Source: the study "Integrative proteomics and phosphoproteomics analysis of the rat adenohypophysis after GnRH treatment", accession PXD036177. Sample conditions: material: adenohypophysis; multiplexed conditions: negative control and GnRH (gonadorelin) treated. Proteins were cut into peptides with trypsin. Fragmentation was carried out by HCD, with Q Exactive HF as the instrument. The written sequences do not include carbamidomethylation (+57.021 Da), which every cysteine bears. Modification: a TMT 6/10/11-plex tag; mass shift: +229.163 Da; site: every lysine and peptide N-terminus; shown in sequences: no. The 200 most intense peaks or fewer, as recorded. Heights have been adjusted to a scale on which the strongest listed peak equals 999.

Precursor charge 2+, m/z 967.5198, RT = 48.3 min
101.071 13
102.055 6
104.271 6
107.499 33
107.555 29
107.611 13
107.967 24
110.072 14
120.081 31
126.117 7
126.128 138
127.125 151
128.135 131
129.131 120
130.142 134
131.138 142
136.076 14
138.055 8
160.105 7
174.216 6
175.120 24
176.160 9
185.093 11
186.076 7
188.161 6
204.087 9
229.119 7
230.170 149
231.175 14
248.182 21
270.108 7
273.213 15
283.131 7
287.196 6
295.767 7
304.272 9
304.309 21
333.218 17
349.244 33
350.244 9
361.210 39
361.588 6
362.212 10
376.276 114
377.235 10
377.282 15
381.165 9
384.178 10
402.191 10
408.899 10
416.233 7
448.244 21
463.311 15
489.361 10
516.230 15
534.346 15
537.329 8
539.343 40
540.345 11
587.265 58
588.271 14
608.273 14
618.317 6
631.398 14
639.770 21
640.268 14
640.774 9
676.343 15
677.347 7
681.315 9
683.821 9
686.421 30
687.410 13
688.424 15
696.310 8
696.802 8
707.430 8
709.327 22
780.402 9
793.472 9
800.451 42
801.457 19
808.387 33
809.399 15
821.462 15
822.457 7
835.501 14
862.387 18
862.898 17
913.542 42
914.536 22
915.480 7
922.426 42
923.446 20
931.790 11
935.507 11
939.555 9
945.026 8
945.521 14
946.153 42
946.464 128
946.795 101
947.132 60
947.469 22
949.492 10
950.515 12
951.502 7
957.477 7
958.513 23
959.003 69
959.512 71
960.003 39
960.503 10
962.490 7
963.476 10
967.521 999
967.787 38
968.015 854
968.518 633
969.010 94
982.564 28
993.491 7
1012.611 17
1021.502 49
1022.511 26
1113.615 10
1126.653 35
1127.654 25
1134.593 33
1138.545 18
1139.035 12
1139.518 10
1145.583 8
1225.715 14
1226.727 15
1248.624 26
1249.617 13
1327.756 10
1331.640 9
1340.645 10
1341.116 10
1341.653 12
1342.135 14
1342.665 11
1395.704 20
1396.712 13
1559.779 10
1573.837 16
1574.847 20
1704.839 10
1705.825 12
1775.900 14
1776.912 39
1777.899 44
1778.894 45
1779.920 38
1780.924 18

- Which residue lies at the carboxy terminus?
  Lysine, written K.

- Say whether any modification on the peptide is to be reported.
  None to report.

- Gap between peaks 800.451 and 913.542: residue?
  The spacing of 113.091 matches leucine or isoleucine (L/I), whose residue mass is 113.084.

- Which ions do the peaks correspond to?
  y1 +K = 376.276 | y2 +Y = 539.343 | y3 +F = 686.421 | y4 +N = 800.451 | y5 +L = 913.542 | y6 +V = 1012.611 | y7 +N = 1126.653 | y8 +V = 1225.715 | y11 +SCT = 1573.837 | b1 +M = 361.210 | b2 +S = 448.244 | b3 +C = 608.273 | b4 +T = 709.327 | b5 +V = 808.387 | b6 +N = 922.426 | b7 +V = 1021.502 | b8 +L = 1134.593 | b9 +N = 1248.624 | b10 +F = 1395.704 | a1 = 333.218 | a5 = 780.402 | precursor-H2O(2+) = 958.513 | precursor-NH3(2+) = 959.003 | precursor(2+) = 967.521 | imm(F) = 120.081 | imm(Y) = 136.076 | intact tag = 230.170 | reporter = 126.117 | reporter = 126.128 | reporter = 127.125 | reporter = 128.135 | reporter = 129.131 | reporter = 130.142 | reporter = 131.138 | intact tag iso1 = 231.175 | b1 iso1 = 362.212 | y1 iso1 = 377.282 | y2 iso1 = 540.345 | y4 iso1 = 801.457 | precursor-NH3(2+) iso1 = 959.512 | precursor(2+) iso1 = 968.015 | precursor(2+) iso2 = 968.518 | b7 iso1 = 1022.511 | y7 iso1 = 1127.654 | y8 iso1 = 1226.727 | b9 iso1 = 1249.617 | b10 iso1 = 1396.712 | y11 iso1 = 1574.847

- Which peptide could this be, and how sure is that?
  {"MSCTVNVLNFYK": 0.99}